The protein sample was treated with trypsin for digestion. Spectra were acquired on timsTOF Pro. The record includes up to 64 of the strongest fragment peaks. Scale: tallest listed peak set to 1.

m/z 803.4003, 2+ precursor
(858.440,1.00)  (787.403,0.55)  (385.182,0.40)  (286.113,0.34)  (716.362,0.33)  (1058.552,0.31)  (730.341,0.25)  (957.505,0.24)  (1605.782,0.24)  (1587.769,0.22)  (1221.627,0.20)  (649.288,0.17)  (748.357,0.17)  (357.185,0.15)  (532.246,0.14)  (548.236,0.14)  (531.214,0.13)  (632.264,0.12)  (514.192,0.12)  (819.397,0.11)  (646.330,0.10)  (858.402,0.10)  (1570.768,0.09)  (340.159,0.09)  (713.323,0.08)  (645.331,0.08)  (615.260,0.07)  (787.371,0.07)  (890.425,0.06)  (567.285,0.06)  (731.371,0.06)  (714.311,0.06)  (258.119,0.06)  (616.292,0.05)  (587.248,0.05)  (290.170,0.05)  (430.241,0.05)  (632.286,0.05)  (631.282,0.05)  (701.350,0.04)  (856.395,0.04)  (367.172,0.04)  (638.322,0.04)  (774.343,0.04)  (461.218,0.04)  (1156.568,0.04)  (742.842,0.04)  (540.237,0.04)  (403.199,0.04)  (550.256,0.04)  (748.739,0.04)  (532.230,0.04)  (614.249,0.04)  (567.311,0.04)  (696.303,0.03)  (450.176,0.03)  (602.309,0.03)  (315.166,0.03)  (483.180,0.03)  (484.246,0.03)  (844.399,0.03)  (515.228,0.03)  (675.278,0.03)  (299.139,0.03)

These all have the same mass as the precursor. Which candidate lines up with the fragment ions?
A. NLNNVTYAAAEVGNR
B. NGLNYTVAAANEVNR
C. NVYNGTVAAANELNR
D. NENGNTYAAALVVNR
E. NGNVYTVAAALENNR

E
The number of matched b and y ions is 5 for A, 0 for B, 11 for C, 0 for D and 16 for E.

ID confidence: 99%
Ions assigned:
mz,ion
258.119,a3
286.113,b3
357.185,a4
367.172,b4-H2O
385.182,b4
403.199,y3
531.214,b5-NH3
532.246,y4
548.236,b5
602.309,y11-H2O^2+
631.282,b6-H2O
632.264,b6-NH3
645.331,y5
649.288,b6
716.362,y6
730.341,b7-H2O
748.357,b7
787.403,y7
819.397,b8
858.440,y8
890.425,b9
957.505,y9
1058.552,y10
1221.627,y11
1605.782,precursor